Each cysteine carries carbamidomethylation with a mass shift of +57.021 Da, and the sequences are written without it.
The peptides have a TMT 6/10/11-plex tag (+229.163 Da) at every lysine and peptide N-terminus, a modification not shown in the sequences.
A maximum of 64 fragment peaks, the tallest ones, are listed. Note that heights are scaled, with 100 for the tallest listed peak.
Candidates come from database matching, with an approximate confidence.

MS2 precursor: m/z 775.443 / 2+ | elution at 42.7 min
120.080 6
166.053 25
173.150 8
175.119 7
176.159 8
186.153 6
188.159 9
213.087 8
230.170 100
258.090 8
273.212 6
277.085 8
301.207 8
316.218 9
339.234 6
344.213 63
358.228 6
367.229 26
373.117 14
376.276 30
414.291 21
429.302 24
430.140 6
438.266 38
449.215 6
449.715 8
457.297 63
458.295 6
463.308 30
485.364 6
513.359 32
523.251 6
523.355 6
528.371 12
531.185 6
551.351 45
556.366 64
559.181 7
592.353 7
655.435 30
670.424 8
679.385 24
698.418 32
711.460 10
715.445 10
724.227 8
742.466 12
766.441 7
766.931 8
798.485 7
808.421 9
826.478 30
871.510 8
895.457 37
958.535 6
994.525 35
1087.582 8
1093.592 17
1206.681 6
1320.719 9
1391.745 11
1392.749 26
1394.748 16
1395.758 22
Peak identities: 376.276 = y1 +K, 463.308 = y2 +S, 592.353 = y3 +E, 679.385 = y4 +S, 808.421 = y5 +E, 895.457 = y6 +S, 994.525 = y7 +V, 1093.592 = y8 +V, 1206.681 = y9 +L, 344.213 = b1 +N, 457.297 = b2 +L, 556.366 = b3 +V, 655.435 = b4 +V, 742.466 = b5 +S, 871.510 = b6 +E, 958.535 = b7 +S, 1087.582 = b8 +E, 316.218 = a1, 429.302 = a2, 528.371 = a3, 766.441 = prec-H2O^2+, 766.931 = prec-NH3^2+, 230.170 = intact tag
Ranked matches: {"NLVVSESESK": "very high, 99%"}
Elemental formula: C61[13C]8H118N14[15N]2O23 | Cleavages seen: 9 of 9 | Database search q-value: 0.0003 | Source protein: FRAS1-related extracellular matrix protein 2 (Frem2, Q6NVD0) | Species: Mus musculus | Observed mass: 1548.871 Da | Residues whose order the peaks leave open: none

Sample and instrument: Species in the dataset: Homo sapiens and Mus musculus. Sample conditions: method: TMT isobaric labelling, high pH reversed-phase fractionation, nanoLC-MS/MS DDA; fraction: fraction 10. Enzymatic digestion was performed using trypsin. Spectra were acquired by HCD fragmentation.